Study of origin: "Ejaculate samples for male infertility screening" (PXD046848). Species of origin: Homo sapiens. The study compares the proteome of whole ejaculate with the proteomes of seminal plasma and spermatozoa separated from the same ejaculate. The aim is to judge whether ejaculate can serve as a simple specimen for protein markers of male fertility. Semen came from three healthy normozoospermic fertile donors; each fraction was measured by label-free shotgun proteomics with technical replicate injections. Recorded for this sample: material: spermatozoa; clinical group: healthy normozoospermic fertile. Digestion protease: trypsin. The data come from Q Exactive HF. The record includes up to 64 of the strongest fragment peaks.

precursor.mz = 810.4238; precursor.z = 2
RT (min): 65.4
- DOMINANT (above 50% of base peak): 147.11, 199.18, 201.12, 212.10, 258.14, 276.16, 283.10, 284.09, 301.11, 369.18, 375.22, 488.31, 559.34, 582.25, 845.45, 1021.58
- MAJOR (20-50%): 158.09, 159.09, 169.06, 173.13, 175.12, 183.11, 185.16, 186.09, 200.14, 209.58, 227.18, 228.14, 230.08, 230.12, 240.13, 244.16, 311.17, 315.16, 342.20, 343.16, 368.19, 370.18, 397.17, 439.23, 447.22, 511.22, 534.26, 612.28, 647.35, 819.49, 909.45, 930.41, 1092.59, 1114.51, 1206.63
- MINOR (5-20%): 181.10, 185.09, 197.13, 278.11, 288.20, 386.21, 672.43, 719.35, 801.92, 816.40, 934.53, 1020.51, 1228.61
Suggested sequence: QGDINASDFLALVEK
Chance of being right: 90%
Formula: C71H114N18O25
Theoretical neutral mass: 1618.8203 Da
Precursor mass error: +7.9 ppm
Explained intensity: 45%
Protein: EF-hand calcium-binding domain-containing protein 6 (EFCAB6, Q5THR3)
Position in protein: 1340-1354
Taxon: Homo sapiens
Peaks accounted for: 301.11 [b3], 258.14 [y2-H2O], 147.11 [y1], 284.09 [b3-NH3], 283.10 [b3-H2O], 582.25 [b6-NH3], 375.22 [y3], 488.31 [y4], 276.16 [y2], 559.34 [y5], 1206.63 [y11], 186.09 [b2], 1114.51 [b11-H2O], 819.49 [y7], 1092.59 [y10], 169.06 [b2-NH3], 158.09 [a2], 511.22 [b5-NH3], 397.17 [b4-NH3], 342.20 [int LVE], 447.22 [int DFLA], 934.53 [y8], 672.43 [y6]